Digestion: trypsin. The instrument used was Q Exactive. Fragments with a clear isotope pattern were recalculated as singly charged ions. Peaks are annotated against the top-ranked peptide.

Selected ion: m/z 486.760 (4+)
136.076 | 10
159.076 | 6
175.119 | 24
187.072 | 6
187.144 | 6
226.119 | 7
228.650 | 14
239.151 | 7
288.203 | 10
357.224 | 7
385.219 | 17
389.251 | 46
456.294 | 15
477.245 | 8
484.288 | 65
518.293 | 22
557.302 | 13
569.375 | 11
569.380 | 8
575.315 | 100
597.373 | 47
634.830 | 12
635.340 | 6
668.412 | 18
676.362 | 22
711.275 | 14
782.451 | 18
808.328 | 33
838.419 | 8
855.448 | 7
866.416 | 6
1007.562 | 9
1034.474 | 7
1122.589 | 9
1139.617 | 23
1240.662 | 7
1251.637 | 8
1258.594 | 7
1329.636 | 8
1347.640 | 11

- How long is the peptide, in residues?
  Residues: 17.

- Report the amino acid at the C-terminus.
  R = arginine.

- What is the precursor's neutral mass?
  1943.011 Da, obtained as 4 × (m/z − 1.00728).

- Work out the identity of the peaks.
  575.315	y5
484.288	b4
597.373	b5
389.251	y3
175.119	y1
1139.617	b10
518.293	y4
676.362	y6
668.412	b6
782.451	b7
385.219	b3
456.294	a4
557.302	y5-18
634.830	b11^2
1347.640	y12
569.375	a5
288.203	y2
1122.589	b10-17
1007.562	b9-18
1251.637	b11-17
1329.636	y12-18
1258.594	y11-18
239.151	b2-17
1034.474	y9
357.224	a3
159.076	internal-TG
187.072	internal-GE

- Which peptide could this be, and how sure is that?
  VREVLANKDNETGETIR, probability 99%

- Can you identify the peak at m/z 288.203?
  Ion: y2. m/z: 288.203. Corresponds to the last 2 residues (IR), charge 1+.

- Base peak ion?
  The peak at m/z 575.315 is the ion y5, which here means the last 5 residues (GETIR), charge 1+.

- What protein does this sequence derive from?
  Stress-70 protein, mitochondrial (NEMVEDRAFT_v1g86017, A7RLN7), residues 577 to 593.

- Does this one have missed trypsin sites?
  2, located after R2 and K8.